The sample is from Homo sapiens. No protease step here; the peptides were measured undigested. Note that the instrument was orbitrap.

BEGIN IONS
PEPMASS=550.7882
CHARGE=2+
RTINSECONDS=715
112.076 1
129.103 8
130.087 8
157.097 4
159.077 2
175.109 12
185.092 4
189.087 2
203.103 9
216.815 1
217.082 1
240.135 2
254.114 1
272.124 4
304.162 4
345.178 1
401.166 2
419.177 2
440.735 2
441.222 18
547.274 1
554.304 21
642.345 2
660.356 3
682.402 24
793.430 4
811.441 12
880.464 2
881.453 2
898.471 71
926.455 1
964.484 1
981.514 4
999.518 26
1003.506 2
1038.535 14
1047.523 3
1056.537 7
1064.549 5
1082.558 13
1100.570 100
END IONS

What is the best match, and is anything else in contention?
TTSEKIHER - near certain, 99%

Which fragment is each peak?
mz,ion
175.109,a(2)
185.092,b(2)-18
189.087,internal TS
203.103,b(2)
217.082,internal SE
272.124,b(3)-18
304.162,y(2)
345.178,internal SEK
401.166,b(4)-18
419.177,b(4)
440.735,y(7)-18^2
441.222,y(3)
547.274,b(5)
554.304,y(4)
642.345,b(6)-18
660.356,b(6)
682.402,y(5)
793.430,y(6)-18
811.441,y(6)
880.464,y(7)-18
881.453,y(7)-17
898.471,y(7)
926.455,b(8)
981.514,y(8)-18
999.518,y(8)
1100.570,precursor

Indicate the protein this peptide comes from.
Protein SSX2 (SSX2, Q16385), residues 146 to 154.

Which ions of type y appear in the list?
y2, y3, y4, y5, y6, y7 and y8.

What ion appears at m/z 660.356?
The peak at m/z 660.356 belongs to b(6), i.e. the first 6 residues (TTSEKI), charge 1+.